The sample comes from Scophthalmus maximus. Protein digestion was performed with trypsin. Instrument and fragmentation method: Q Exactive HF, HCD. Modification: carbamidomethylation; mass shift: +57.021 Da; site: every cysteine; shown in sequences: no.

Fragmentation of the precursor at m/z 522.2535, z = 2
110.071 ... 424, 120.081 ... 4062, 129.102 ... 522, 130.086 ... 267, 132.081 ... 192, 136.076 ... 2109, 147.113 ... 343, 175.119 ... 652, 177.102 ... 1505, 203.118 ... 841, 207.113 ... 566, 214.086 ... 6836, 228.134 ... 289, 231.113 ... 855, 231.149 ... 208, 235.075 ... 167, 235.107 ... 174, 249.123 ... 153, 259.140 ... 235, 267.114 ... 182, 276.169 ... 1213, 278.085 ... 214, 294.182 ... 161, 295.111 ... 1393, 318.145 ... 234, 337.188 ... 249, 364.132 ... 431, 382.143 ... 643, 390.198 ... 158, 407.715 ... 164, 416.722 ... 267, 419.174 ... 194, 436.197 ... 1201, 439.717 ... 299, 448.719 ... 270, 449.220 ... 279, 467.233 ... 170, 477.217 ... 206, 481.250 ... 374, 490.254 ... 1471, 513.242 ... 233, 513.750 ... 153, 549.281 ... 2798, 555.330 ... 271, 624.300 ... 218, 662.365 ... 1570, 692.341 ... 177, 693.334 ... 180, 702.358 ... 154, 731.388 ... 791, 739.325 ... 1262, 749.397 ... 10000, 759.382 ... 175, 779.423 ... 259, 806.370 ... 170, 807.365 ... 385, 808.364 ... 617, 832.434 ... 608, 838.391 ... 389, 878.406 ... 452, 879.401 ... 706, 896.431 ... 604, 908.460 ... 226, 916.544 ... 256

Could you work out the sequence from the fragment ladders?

Precursor m/z = 522.2535, charge = 2+, neutral mass = 1042.492 Da.

Start at 19.018 (water plus a proton) and follow the y series from the C-terminus:
y1 175.119: +156.101 = R
y2 276.169: +101.050 = T
y3 436.197: +160.028 = C(+57.02)
y4 549.281: +113.084 = L/I
y5 662.365: +113.084 = L/I
y6 749.397: +87.032 = S
y7 896.431: +147.034 = M(+15.99)
Between the last y ion and the whole peptide (MH+): 147.07 = F

Here is the b series, read from the N-terminus and starting from a proton (1.007):
b2 295.111: +294.104 = maybe F + M(+15.99), or M + Y; order not shown
b3 382.143: +87.032 = S

The match is FM[Oxidation]SILCTR (calculated mass 1042.494 Da). The mass differences alone cannot distinguish L from I.

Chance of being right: 99%
Assignments:
mz,ion
120.081,imm(F)
175.119,y1
231.113,b2-CH4SO
235.075,internal-M[Oxidation]S
259.140,y2-NH3
267.114,a2
276.169,y2
295.111,b2
318.145,b3-CH4SO
364.132,b3-H2O
382.143,b3
416.722,y7-CH4SO(2+)
419.174,y3-NH3
436.197,y3
439.717,y7-H2O(2+)
448.719,y7(2+)
449.220,y7(2+) isotope
477.217,b4-H2O
490.254,precursor-CH4SO(2+)
549.281,y4
662.365,y5
731.388,y6-H2O
749.397,y6
832.434,y7-CH4SO
879.401,y7-NH3
896.431,y7